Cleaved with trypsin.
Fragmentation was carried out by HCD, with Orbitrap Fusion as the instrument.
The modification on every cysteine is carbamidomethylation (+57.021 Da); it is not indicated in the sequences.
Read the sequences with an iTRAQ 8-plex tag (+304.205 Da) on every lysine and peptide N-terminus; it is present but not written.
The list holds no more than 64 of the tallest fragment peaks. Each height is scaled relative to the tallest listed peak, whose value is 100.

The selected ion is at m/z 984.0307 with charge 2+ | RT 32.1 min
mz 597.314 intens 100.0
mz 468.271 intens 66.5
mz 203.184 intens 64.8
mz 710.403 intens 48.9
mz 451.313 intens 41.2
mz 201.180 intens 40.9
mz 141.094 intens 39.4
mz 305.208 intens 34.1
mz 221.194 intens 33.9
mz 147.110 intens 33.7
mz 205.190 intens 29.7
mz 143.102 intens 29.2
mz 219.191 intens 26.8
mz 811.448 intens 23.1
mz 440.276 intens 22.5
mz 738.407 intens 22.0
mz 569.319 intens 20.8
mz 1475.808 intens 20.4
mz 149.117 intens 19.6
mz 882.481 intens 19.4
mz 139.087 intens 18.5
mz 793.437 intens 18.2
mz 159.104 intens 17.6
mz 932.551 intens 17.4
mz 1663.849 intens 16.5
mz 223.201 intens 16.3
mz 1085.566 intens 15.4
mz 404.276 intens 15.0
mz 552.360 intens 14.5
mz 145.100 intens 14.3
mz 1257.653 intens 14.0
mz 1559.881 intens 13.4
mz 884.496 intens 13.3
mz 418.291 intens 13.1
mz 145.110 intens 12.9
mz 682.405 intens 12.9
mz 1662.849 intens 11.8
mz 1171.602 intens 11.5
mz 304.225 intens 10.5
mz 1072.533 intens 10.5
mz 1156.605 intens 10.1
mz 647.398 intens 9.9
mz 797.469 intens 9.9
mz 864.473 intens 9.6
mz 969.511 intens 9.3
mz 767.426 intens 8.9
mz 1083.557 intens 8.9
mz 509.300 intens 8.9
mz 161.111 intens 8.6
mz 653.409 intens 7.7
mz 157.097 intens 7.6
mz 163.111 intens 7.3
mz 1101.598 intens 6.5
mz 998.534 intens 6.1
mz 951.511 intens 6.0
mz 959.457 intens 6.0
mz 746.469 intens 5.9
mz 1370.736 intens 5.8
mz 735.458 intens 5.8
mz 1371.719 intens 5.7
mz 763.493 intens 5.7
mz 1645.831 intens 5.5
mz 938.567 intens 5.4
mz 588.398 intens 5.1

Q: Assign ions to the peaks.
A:
| m/z | ion |
|---|---|
| 451.313 | y1 |
| 552.360 | y2 |
| 653.409 | y3 |
| 797.469 | y5 |
| 884.496 | y6 |
| 998.534 | y7 |
| 1085.566 | y8 |
| 1156.605 | y9 |
| 1257.653 | y10 |
| 1370.736 | y11 |
| 468.271 | b1 |
| 597.314 | b2 |
| 710.403 | b3 |
| 811.448 | b4 |
| 882.481 | b5 |
| 969.511 | b6 |
| 1083.557 | b7 |
| 793.437 | b4-H2O |
| 864.473 | b5-H2O |
| 951.511 | b6-H2O |
| 440.276 | a1 |
| 569.319 | a2 |
| 682.405 | a3 |
| 305.208 | whole tag |

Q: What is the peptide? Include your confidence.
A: YEITASNSSGTTK (0.99)

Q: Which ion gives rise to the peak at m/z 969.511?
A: Assignment for m/z 969.511: b6, i.e. the first 6 residues (YEITAS), charge 1+.